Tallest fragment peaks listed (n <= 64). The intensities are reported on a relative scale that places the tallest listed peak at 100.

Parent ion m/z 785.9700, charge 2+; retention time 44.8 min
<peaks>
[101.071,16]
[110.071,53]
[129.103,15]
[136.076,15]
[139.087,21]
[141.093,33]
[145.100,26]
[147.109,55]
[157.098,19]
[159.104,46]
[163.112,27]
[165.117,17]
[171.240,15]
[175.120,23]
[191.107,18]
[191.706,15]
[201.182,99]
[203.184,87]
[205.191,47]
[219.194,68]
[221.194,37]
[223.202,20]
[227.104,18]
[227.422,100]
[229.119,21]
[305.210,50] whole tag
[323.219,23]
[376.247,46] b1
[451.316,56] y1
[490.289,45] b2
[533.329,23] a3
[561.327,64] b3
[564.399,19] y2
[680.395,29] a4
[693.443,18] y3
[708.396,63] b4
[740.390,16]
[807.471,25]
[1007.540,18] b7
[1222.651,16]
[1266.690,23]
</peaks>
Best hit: [+304.2054]-ANAFVAELK[+304.2054]
Estimated confidence: 99%
Alternatives: none found
Modified residues: an iTRAQ 8-plex tag on the N-terminus and an iTRAQ 8-plex tag on K9
Precursor mass error: -5.4 ppm
Share of listed intensity explained: 30%
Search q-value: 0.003
Protein: Malate dehydrogenase (MDH2, A0A8C2S6Z1)
Precursor neutral mass: 1569.925 Da

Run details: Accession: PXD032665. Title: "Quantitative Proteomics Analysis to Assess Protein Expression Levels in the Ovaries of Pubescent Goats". Species of origin: Capra hircus. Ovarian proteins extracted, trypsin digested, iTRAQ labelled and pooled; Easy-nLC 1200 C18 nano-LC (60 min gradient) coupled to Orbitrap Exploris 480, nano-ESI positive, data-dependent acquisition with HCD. Conditions of this sample: strain: Anhui white goat; material: ovary; itraq mix: prepubertal and pubertal ovaries. Protein cleavage by trypsin.